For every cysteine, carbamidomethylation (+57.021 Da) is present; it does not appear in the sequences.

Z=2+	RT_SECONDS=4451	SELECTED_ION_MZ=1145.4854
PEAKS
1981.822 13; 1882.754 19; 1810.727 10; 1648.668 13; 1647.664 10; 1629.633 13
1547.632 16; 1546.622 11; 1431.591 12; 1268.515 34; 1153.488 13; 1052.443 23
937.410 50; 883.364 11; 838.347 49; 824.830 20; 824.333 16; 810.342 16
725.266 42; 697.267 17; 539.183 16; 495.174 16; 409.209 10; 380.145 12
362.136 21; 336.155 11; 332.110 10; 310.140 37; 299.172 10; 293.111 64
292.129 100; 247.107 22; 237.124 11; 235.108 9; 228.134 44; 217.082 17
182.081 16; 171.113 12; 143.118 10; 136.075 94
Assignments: 136.075 Y immonium; 143.118 int. AV-CO; 171.113 int. AV; 182.081 y1; 217.082 int. DT; 228.134 int. VQ; 235.108 int. YA; 292.129 y2-H2O; 293.111 y2-NH3; 299.172 int. AVQ; 310.140 y2; 332.110 int. DTD; 336.155 int. TYA; 362.136 int. TDY-H2O; 380.145 int. TDY; 409.209 y3; 495.174 int. DTDY; 539.183 b5; 697.267 a6; 725.266 b6; 824.333 b14 2+; 824.830 b14 2+ 13C; 838.347 b7; 937.410 b8; 1052.443 b9; 1153.488 b10; 1268.515 b11; 1431.591 b12; 1546.622 b13; 1547.632 b13 13C; 1629.633 b14-H2O; 1647.664 b14; 1648.668 b14 13C; 1810.727 b15
What it could be:
- GNDDHWIVDTDYDTYAVQY, probability 99%
Elemental formula: C102H136N24O37
Calculated monoisotopic mass: 2288.9498 Da
Precursor error: +2.8 ppm
Intensity explained: 90%
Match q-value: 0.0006
Protein's organism: Homo sapiens
Measured neutral mass: 2288.956 Da
Residues whose order the peaks leave open: G1-H5

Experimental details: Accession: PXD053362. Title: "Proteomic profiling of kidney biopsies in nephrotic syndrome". Sampled organism(s): Homo sapiens. Conditions of this sample: material: laser-microdissected kidney biopsy tissue (FFPE); clinical group: idiopathic nephrotic syndrome. Digestion enzyme: trypsin. MS2 spectra: HCD, acquired on Orbitrap Exploris 480.